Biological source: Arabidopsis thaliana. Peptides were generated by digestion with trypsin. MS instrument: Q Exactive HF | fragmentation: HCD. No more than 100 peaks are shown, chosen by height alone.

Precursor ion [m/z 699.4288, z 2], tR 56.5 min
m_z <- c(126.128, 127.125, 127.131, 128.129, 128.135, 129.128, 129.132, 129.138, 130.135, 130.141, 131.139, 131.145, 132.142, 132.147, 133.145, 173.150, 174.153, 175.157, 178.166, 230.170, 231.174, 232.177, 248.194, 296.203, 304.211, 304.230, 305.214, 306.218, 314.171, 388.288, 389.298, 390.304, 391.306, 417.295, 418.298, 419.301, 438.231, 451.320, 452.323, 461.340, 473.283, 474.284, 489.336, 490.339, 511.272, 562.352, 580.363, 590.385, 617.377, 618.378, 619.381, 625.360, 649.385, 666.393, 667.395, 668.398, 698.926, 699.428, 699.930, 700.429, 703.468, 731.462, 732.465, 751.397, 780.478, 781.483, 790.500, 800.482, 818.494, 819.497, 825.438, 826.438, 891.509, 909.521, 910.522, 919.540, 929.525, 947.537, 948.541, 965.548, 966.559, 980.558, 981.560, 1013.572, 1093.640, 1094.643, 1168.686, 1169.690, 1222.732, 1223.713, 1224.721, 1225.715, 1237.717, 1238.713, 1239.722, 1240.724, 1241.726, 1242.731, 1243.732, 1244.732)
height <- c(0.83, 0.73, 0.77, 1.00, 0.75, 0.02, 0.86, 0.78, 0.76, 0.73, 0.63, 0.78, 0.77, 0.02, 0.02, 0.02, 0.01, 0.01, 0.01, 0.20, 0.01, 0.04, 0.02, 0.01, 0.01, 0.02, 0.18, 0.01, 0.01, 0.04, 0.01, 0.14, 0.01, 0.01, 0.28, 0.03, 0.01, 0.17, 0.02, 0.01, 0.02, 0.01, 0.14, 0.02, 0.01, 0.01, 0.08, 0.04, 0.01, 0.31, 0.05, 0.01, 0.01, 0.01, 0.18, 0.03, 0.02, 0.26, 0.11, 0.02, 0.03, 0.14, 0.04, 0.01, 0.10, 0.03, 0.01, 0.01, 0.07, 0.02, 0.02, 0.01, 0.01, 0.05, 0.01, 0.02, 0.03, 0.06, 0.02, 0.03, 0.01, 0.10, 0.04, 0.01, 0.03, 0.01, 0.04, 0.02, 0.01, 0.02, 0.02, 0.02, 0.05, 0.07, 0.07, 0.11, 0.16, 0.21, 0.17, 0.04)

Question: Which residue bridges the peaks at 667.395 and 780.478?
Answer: The peaks are 113.083 apart, matching leucine or isoleucine (L/I) with residue mass 113.084.

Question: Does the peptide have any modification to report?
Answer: Yes (a TMTpro tag on the N-terminus and a TMTpro tag on K7).

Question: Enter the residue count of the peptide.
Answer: Number of residues: 7.

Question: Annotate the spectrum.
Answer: [(451.320, "y1 +K(+304.21)"), (580.363, "y2 +E"), (667.395, "y3 +S"), (780.478, "y4 +L"), (909.521, "y5 +E"), (980.558, "y6 +A"), (418.298, "b1 +(+304.21)-L"), (489.336, "b2 +A"), (618.378, "b3 +E"), (731.462, "b4 +L"), (818.494, "b5 +S"), (947.537, "b6 +E"), (562.352, "y2-H2O"), (649.385, "y3-H2O"), (891.509, "y5-H2O"), (800.482, "b5-H2O"), (929.525, "b6-H2O"), (390.304, "a1"), (461.340, "a2"), (590.385, "a3"), (703.468, "a4"), (790.500, "a5"), (919.540, "a6"), (699.428, "precursor^2"), (314.171, "internal AEL"), (305.214, "tag ion"), (126.128, "tag reporter"), (127.125, "tag reporter"), (127.131, "tag reporter"), (128.129, "tag reporter"), (128.135, "tag reporter"), (129.128, "tag reporter"), (129.132, "tag reporter"), (129.138, "tag reporter"), (130.135, "tag reporter"), (130.141, "tag reporter"), (131.139, "tag reporter"), (131.145, "tag reporter"), (132.142, "tag reporter"), (132.147, "tag reporter"), (133.145, "tag reporter"), (306.218, "tag ion isotope"), (391.306, "a1 isotope"), (419.301, "b1 isotope"), (452.323, "y1 isotope"), (490.339, "b2 isotope"), (619.381, "b3 isotope"), (668.398, "y3 isotope"), (699.930, "precursor^2 isotope"), (700.429, "precursor^2 2nd isotope"), (732.465, "b4 isotope"), (781.483, "y4 isotope"), (819.497, "b5 isotope"), (910.522, "y5 isotope"), (948.541, "b6 isotope"), (981.560, "y6 isotope")]

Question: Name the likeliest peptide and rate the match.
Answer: (+304.21)-LAELSEK(+304.21)
Estimated confidence: almost certain
Competing matches: none found